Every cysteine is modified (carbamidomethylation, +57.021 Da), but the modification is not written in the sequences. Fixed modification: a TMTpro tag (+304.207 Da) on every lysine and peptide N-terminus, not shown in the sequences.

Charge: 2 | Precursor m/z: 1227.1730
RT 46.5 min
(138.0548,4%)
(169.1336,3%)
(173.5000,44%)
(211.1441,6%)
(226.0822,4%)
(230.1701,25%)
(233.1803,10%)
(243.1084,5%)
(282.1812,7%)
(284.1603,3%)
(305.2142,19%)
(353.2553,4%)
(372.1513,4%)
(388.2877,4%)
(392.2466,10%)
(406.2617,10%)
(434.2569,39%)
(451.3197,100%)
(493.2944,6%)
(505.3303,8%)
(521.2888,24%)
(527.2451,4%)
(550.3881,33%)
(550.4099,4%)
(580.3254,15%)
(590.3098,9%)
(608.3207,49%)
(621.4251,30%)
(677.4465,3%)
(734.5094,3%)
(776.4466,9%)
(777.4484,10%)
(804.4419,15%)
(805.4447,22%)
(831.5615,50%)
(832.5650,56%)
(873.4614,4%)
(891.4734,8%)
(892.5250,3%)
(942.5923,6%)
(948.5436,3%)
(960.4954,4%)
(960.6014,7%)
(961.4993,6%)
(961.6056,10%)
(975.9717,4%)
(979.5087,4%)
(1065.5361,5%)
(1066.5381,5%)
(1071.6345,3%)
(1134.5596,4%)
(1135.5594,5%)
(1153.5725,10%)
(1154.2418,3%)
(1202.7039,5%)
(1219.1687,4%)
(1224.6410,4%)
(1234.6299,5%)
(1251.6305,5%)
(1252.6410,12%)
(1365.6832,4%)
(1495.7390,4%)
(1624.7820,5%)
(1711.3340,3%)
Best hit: ESSPVSSSSVNQEPLAVK (confidence 0.99)
Mass error: +0.3 ppm | Share of listed intensity explained: 63% | Backbone bonds with an ion: 14 of 17 | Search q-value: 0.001 | Order taken from the database: P4-V5, S9-V10
Fragment ions: internal PL = 211.1441; internal NQ = 243.1084; internal PLA = 282.1812; internal SPV = 284.1603; intact tag = 305.2142; internal NQE = 372.1513; a1 = 406.2617; b1 = 434.2569; y1 = 451.3197; a2 = 493.2944; b2 = 521.2888; y2 = 550.3881; a3 = 580.3254; b3-H2O = 590.3098; b3 = 608.3207; y3 = 621.4251; y4 = 734.5094; a5 = 776.4466; b5 = 804.4419; y5 = 831.5615; b6-H2O = 873.4614; b6 = 891.4734; y6-H2O = 942.5923; b7-H2O = 960.4954; y6 = 960.6014; b8 = 1065.5361; b8 isotope = 1066.5381; y7-NH3 = 1071.6345; b9-H2O = 1134.5596; b9-H2O isotope = 1135.5594; y8 = 1202.7039; b10 = 1251.6305; b11 = 1365.6832

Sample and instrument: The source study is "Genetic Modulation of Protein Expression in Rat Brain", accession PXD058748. Sampled organism(s): Rattus norvegicus. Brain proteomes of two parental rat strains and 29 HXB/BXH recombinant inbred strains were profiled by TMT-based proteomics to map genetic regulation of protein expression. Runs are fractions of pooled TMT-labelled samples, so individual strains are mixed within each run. Sample details: material: whole brain. Cleavage enzyme: trypsin. Acquisition details: instrument Orbitrap Fusion, fragmentation HCD.